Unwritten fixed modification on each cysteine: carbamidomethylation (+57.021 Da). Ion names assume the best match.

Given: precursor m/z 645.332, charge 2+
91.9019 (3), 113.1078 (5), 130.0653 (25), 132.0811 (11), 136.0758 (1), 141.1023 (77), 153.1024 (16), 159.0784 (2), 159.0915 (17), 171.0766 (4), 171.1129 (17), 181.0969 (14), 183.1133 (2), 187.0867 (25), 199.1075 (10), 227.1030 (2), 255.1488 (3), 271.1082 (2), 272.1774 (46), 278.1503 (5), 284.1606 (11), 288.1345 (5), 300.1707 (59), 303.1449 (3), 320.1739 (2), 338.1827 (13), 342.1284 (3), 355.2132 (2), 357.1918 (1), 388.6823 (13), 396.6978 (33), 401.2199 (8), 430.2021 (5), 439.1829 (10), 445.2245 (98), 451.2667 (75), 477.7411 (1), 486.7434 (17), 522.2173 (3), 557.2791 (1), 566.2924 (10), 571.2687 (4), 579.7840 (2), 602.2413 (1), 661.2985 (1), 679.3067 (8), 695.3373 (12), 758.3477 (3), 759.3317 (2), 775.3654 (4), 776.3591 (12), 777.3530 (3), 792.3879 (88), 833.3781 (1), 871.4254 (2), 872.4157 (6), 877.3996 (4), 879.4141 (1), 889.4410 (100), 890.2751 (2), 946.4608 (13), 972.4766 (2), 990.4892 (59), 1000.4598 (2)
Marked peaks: y3 451.27, y4 566.29, y5 695.34, y6 792.39, y6²⁺ 396.70, y7 889.44, y7²⁺ 445.22, y8 990.49, b2 300.17, b3 401.22, b9²⁺ 579.78, y6-NH3 775.37, y7-H2O 871.43, y7-NH3 872.42, y8-H2O 972.48, y8-H2O²⁺ 486.74, b9-NH3²⁺ 571.27, a2 272.18, int. TP-CO 171.11, int. TP-H2O 181.10, int. TP 199.11, int. PE 227.10, int. WT 288.13, int. YR 320.17, int. PED 342.13, int. PPED 439.18, int. PPEDY 602.24, int. PEDYR 661.30, int. PPEDYR 758.35, imm Y 136.08, imm W 159.09
Shortlist:
* LWTPPEDYRL	secure, 99%
Chemical formula: C61H88N14O17
Monoisotopic mass: 1288.6452 Da
Explained intensity: 72%
Bonds covered: 7 of 9
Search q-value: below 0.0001

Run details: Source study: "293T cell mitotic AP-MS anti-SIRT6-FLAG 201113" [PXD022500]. Source organism: Homo sapiens. Conditions of this sample: strain: HEK293T; material: cells; treatment: paclitaxel (mitotic arrest); time: mitosis; medium: DMEM with 10% fetal bovine serum; extract: anti-FLAG immunoprecipitation, in-gel digest. Protein cleavage by trypsin. Instrument: Q Exactive HF (fragmentation by HCD).